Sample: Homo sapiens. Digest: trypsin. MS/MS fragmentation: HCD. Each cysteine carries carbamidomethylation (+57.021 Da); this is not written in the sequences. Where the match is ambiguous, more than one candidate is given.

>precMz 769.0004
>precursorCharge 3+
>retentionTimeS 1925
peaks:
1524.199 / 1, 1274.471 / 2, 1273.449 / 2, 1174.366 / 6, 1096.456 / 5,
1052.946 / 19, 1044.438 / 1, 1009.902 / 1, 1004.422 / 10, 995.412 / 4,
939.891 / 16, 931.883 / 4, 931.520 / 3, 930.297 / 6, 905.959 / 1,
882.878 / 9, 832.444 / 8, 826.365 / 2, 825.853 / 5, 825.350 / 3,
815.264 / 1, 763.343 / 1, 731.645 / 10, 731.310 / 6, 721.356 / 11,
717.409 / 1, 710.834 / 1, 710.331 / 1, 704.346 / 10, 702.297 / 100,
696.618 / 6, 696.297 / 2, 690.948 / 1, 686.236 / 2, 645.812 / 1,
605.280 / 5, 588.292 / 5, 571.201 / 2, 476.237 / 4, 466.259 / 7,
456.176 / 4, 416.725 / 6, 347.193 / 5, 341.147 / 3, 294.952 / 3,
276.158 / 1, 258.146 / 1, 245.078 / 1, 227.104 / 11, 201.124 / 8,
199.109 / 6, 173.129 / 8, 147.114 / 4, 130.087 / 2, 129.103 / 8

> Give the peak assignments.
{"y1": 147.114, "y2": 276.158, "y3": 347.193, "y4": 476.237, "y5": 605.280, "y6": 704.346, "y7": 832.444, "y7++": 416.725, "y8": 931.520, "y8++": 466.259, "y10++": 588.292, "y11++": 645.812, "y12++": 710.331, "y14++": 825.350, "y15++": 882.878, "y16++": 939.891, "y17++": 1004.422, "y18++": 1052.946, "y18+++": 702.297, "y19++": 1096.456, "y19+++": 731.310, "b2": 201.124, "y1-H2O": 129.103, "y1-NH3": 130.087, "y2-H2O": 258.146, "y17-H2O++": 995.412, "y18-NH3++": 1044.438, "a2": 173.129, "internal PE-CO": 199.109, "internal PE": 227.104, "internal DE": 245.078, "internal PEN": 341.147, "internal PEND": 456.176, "internal PENDD": 571.201, "y12++ M+1": 710.834, "y19+++ M+1": 731.645, "y14++ M+1": 825.853}

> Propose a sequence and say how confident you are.
- LSPENDDDEDEDVKVEEAEK [very strong]